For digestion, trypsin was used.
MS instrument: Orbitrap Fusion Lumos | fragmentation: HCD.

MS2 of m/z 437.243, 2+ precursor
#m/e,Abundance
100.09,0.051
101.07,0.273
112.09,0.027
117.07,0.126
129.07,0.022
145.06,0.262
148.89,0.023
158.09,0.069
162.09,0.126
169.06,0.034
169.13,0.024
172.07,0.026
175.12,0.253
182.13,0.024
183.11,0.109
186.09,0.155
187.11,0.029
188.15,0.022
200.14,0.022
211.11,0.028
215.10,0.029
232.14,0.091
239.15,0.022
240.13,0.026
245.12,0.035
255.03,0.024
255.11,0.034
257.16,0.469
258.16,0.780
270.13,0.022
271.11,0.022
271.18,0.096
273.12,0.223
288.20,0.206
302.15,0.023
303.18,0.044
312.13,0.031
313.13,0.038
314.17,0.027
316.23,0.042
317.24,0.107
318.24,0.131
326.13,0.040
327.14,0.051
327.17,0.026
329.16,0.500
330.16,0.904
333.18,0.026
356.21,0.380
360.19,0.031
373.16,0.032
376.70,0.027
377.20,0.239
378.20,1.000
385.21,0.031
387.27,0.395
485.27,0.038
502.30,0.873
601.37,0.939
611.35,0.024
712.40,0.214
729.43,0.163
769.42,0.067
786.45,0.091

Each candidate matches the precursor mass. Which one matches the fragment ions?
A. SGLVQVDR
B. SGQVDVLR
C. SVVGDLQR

The answer is B, SGQVDVLR. Matched b and y ions per candidate: 5 for A, 9 for B and 4 for C.

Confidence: 99%
Fragment annotation:
y1: 175.12
y2: 288.20
y3: 387.27
y4: 502.30
y5: 601.37
y6: 729.43
y7: 786.45
b2: 145.06
b3: 273.12
y1-NH3: 158.09
y2-NH3: 271.18
y4-NH3: 485.27
y6-NH3: 712.40
y6-H2O^2+: 356.21
y7-NH3: 769.42
y7-NH3^2+: 385.21
b3-H2O: 255.11
a2: 117.07
a3: 245.12
internal GQ: 186.09
internal VD-CO: 187.11
internal VD: 215.10
internal VDV: 314.17
imm(Q): 101.07
imm(R-NH3): 112.09